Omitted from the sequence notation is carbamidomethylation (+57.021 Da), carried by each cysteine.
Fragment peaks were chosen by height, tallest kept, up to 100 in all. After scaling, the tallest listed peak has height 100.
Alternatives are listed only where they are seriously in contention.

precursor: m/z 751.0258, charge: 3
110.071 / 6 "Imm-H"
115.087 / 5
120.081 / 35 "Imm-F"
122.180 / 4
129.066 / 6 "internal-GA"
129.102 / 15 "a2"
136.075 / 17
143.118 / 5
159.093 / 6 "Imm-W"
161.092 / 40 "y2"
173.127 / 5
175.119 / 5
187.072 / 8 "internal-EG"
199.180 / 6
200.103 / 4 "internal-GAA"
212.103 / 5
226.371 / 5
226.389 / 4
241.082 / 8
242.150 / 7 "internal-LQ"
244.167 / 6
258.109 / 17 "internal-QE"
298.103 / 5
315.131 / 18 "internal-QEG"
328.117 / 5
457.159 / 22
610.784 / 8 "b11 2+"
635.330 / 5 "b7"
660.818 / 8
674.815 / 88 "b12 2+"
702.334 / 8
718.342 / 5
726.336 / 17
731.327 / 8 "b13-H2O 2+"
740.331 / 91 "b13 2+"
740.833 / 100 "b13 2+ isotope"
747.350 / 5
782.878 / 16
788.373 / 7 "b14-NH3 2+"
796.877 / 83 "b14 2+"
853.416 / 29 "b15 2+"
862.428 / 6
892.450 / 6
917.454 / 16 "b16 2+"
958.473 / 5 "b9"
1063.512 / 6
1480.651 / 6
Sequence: VGQGHGVWHFDQMLLQEGAAA [highly likely]
Precursor mass error: -3.8 ppm; Matched intensity: 76%; Cleavages seen: 9 of 20; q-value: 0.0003; Species: Solanum lycopersicum; Neutral mass: 2250.056 Da; Residues whose order the peaks leave open: V1-V7, W8-H9, F10-D11, E17-A19

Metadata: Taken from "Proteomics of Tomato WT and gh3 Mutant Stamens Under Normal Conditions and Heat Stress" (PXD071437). The sample was taken from Solanum lycopersicum. Experimental condition: strain: Micro-Tom; material: stamens from 10 mm floral buds. The digest was prepared with trypsin. The data come from Q Exactive.